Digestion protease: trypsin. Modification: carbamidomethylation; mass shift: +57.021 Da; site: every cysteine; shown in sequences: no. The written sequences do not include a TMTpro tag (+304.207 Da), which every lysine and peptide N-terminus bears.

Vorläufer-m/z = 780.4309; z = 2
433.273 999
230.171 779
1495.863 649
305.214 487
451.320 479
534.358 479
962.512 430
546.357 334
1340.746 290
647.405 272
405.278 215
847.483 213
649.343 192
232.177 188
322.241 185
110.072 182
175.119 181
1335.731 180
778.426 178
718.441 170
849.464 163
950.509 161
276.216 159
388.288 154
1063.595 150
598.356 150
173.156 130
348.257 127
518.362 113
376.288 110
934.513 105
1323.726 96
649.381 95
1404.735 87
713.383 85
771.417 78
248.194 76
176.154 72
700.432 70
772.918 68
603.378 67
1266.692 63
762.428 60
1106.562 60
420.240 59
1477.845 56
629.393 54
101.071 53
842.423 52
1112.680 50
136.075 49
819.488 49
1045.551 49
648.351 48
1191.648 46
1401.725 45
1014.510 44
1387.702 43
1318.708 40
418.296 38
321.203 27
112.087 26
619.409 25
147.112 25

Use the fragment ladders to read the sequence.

From precursor m/z 780.4309 and charge 2+, the neutral mass comes to 1558.847 Da.

y series | from C-terminus | start H2O + H+ (19.018):
y1 451.320: +432.302 = K(+304.21)
y2 598.356: +147.036 = M(+15.99)
y3 713.383: +115.027 = D
y4 842.423: +129.040 = E
y6 1014.510: +172.087 = a gap, perhaps A + T
Delta mass, final y ion to intact peptide (MH+): 545.34 = a gap, perhaps L/I + Q, after taking off the terminal +304.21

The b ions, taken from the N-terminus, build up from a proton (1.007):
b1 433.273: +432.266 = Q with the terminal +304.21
b2 546.357: +113.084 = L/I
b3 647.405: +101.048 = T
b4 718.441: +71.036 = A
b5 847.483: +129.042 = E
b6 962.512: +115.029 = D
From the last b ion to the whole peptide (MH+ - H2O): 579.33 = a gap, perhaps K(+304.21) + M(+15.99)

For the matched peptide, QLTAEDM[Oxidation]K, the calculated mass is 1558.852 Da. The ladders do not distinguish L from I.

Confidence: 99%
Peak labels: {"imm Q": 101.071, "intact tag": 305.214, "a1": 405.278, "b1": 433.273, "y1": 451.320, "a2": 518.362, "y2-CH4SO": 534.358, "b2": 546.357, "y2": 598.356, "a3": 619.409, "b3-H2O": 629.393, "b3": 647.405, "y3-CH4SO": 649.381, "b4-H2O": 700.432, "y3": 713.383, "b4": 718.441, "y4-CH4SO": 778.426, "a5": 819.488, "y4": 842.423, "b5": 847.483, "y5-CH4SO": 849.464, "a6": 934.513, "y6-CH4SO": 950.509, "b6": 962.512, "y6": 1014.510, "b7-CH4SO": 1045.551, "y7-CH4SO": 1063.595}